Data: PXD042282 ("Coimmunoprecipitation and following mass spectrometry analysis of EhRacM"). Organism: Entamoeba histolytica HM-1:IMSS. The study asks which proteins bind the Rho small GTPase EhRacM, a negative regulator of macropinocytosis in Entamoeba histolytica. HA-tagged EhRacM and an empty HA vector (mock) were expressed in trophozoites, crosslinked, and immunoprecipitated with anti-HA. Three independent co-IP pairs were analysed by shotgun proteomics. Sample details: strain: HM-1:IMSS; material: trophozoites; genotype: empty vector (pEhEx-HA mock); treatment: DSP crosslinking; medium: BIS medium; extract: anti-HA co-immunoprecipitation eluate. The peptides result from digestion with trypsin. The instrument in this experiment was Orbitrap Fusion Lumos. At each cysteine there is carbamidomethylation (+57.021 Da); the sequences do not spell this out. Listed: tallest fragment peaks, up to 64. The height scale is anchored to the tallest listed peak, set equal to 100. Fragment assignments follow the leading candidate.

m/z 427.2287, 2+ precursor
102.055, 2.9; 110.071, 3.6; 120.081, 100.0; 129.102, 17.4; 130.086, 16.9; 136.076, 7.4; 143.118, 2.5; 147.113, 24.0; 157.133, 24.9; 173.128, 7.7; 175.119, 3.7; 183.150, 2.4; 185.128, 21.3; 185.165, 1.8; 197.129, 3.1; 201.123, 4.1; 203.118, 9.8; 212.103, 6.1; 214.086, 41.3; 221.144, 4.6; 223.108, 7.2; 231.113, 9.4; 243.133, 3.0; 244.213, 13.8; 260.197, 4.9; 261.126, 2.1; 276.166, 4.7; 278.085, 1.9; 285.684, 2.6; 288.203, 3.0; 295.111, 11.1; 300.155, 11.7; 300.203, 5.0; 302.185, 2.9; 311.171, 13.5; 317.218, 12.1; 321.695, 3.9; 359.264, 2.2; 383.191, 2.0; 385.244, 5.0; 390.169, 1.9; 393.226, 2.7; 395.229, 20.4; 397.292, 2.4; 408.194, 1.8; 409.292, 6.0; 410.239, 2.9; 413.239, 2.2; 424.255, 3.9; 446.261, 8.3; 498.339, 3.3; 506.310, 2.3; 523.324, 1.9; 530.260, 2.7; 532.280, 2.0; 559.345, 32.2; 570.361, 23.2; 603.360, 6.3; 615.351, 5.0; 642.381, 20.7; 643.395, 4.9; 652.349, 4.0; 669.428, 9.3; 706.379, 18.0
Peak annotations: y1 147.113 | y2 260.197 | y3 317.218 | y4 446.261 | y5 559.345 | y6 706.379 | b2 295.111 | b3 408.194 | y1-H2O 129.102 | y1-NH3 130.086 | y6-CH4SO 642.381 | b2-CH4SO 231.113 | b5-CH4SO 530.260 | parent-CH4SO++ 395.229 | int(LEG) 300.155 | int(M[+15.9949]LE) 390.169 | int(LEGI) 413.239 | imm E 102.055 | imm F 120.081
Candidate peptides:
  FM[+15.9949]LEGIK: 0.99
Formula: C39H64N8O11S; Precursor mass error: +1.5 ppm; Bonds covered: 6 of 6; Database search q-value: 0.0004; Source protein: Heat shock protein 70 family (EHI_001950, C4M5K9); Position in protein: 470-476; Precursor neutral mass: 852.443 Da; Order not shown by the fragments: none